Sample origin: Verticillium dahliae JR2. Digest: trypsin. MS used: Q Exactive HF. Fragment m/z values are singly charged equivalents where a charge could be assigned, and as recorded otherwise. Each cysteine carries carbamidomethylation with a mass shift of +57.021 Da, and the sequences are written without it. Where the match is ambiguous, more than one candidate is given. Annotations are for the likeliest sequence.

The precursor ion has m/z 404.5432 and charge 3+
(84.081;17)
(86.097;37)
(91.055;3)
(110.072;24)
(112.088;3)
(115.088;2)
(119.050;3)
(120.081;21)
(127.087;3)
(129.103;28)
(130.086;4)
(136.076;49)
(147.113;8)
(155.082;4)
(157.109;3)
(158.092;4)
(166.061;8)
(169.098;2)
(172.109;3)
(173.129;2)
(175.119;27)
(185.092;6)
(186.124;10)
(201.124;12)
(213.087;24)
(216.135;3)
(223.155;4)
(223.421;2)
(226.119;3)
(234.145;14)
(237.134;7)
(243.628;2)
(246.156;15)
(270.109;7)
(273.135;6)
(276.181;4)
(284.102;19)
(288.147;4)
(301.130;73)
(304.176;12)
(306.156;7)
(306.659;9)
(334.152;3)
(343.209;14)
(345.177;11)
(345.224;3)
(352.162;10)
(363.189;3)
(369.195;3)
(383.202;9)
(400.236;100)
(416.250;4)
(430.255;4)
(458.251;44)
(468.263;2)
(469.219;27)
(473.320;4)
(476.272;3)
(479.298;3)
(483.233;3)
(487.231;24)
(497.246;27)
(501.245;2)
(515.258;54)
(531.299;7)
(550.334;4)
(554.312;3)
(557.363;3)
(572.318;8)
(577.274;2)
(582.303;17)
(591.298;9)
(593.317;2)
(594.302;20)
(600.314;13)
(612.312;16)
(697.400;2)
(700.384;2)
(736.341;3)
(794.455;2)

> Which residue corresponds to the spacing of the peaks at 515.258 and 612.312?
Between the peaks lies a gap of 97.054, matching proline (P), for which the residue mass is 97.053.

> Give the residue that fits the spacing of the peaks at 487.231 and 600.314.
Observed 113.083, residue mass 113.084, matched to leucine or isoleucine (L/I).

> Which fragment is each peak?
immonium L/I (86.097) | immonium H (110.072) | immonium R-NH3 (112.088) | internal-GP-CO (127.087) | immonium Y (136.076) | internal-GP (155.082) | y1-H2O (157.109) | y1-NH3 (158.092) | internal-PA (169.098) | y3^2 (172.109) | internal-SL-CO (173.129) | y1 (175.119) | internal-PD-CO (185.092) | internal-SL (201.124) | internal-PD (213.087) | internal-GPA (226.119) | internal-HV (237.134) | y2 (246.156) | internal-PDG (270.109) | a2 (273.135) | b2 (301.130) | y6^2 (306.659) | y3 (343.209) | y4-NH3 (383.202) | b4-H2O (469.219) | b4 (487.231) | y5-H2O (497.246) | y5 (515.258) | a5 (572.318) | b5-H2O (582.303) | y6-H2O (594.302) | b5 (600.314) | y6 (612.312)

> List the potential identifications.
YHVSLPDGPAR
Certainty: 99%
Could also be: none found

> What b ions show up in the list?
b2, b4 and b5.